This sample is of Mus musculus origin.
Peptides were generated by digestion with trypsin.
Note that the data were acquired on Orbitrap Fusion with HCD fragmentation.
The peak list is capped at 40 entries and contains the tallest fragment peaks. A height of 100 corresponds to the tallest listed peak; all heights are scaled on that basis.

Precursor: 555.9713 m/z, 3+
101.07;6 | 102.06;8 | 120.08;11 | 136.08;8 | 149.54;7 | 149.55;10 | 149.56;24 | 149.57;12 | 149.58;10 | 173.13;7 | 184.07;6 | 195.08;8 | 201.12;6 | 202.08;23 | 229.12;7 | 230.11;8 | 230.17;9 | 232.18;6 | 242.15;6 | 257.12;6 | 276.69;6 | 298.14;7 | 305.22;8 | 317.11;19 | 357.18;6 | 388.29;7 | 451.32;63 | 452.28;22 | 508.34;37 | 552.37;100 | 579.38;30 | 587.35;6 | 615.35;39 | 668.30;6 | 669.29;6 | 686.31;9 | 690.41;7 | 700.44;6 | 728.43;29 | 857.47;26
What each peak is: 451.32 = y1; 552.37 = y2; 276.69 = y2(2+); 202.08 = b2; 317.11 = b3; 686.31 = b7; 184.07 = b2-H2O; 668.30 = b7-H2O; 669.29 = b7-NH3; 242.15 = internal GAL; 257.12 = internal QGA; 357.18 = internal DIQ; 101.07 = imm Q; 305.22 = whole tag
Match: NSDIQGALDSITK(+304.21) (strong)
Formula: C64[13C]7H121N17[15N]2O26 | Backbone bonds with an ion: 5 of 12 | From protein: Laminin subunit beta-1 (Lamb1, P02469) | Protein positions: 1311-1323 | Species: Mus musculus | Measured neutral mass: 1664.892 Da | Residues the ladder does not order: N1-S2, I4-A7, L8-I11